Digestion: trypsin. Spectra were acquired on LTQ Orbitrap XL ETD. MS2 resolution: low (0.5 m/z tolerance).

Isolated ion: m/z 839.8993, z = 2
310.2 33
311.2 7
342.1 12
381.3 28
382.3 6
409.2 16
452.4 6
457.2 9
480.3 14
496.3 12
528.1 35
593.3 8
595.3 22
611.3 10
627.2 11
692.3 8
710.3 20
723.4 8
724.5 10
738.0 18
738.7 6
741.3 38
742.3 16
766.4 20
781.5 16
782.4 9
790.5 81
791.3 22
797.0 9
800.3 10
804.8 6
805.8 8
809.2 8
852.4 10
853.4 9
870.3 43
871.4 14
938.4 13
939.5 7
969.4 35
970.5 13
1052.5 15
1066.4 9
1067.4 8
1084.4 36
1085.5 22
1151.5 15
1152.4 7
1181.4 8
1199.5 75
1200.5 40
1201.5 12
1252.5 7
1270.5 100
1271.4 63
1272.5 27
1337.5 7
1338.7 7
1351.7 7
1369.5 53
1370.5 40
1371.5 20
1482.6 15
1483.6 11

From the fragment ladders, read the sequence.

The precursor m/z of 839.8993 at charge 2+ translates to a neutral mass of 1677.784 Da.

Reading from the C-terminal end, the y series starts at water plus a proton (19.018):
y(n) 342.1: +323.1 = maybe C(+57.02) + Y, or H + W; order not shown
y(n) 457.2: +115.1 = D
y(n) 528.1: +70.9 = A
y(n) 627.2: +99.1 = V
y(n) 741.3: +114.1 = N
y(n) 870.3: +129.0 = E
y(n) 969.4: +99.1 = V
y(n) 1084.4: +115.0 = D
y(n) 1199.5: +115.1 = D
y(n) 1270.5: +71.0 = A
y(n) 1369.5: +99.0 = V
y(n) 1482.6: +113.1 = L/I
Gap between the last y ion and the whole peptide (MH+): 196.2 = maybe P + V; order not shown

The b ladder begins at 1.007 (a proton) and is read from the N-terminus:
b(n) 310.2: +309.2 = a gap, not read here
b(n) 409.2: +99.0 = V
b(n) 480.3: +71.1 = A
b(n) 595.3: +115.0 = D
b(n) 710.3: +115.0 = D
b(n) 938.4: +228.1 = maybe D + L/I, or E + V, or M + P, or N + N; order not shown
b(n) 1052.5: +114.1 = N
b(n) 1151.5: +99.0 = V
b(n) 1337.5: +186.0 = maybe W, or A + D, or E + G, or S + V; order not shown
Interval from the last b ion to the full peptide (MH+ less H2O): 323.3 = maybe C(+57.02) + Y, or H + W; order not shown

Result: <196.2>LVADDVENVAD<323.1>, incomplete where a mass is shown. L stands for leucine or isoleucine, which have the same mass.

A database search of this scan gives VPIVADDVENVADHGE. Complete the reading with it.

- VP: calculated 196.121, observed 196.2
- HGE: calculated 323.123, observed 323.1
Whole peptide: calculated 1677.785 Da, measured 1677.784.

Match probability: 99%
Assignments:
ion	m/z
b3	310.2
y3	342.1
a4	381.3
b4	409.2
a5	452.4
y4	457.2
b5	480.3
y5	528.1
b6	595.3
y6	627.2
b7-H2O	692.3
b7	710.3
b14++	738.0
y7	741.3
y7 iso1	742.3
b15++	766.4
y15++	790.5
y8-H2O	852.4
y8	870.3
y8 iso1	871.4
b9	938.4
b9 iso1	939.5
y9	969.4
y9 iso1	970.5
b10	1052.5
y10-H2O	1066.4
y10	1084.4
y10 iso1	1085.5
b11	1151.5
b11 iso1	1152.4
y11-H2O	1181.4
y11	1199.5
y11 iso1	1200.5
y12-H2O	1252.5
y12	1270.5
y12 iso1	1271.4
b13	1337.5
b13 iso1	1338.7
y13	1369.5
y13 iso1	1370.5
y14	1482.6
y14 iso1	1483.6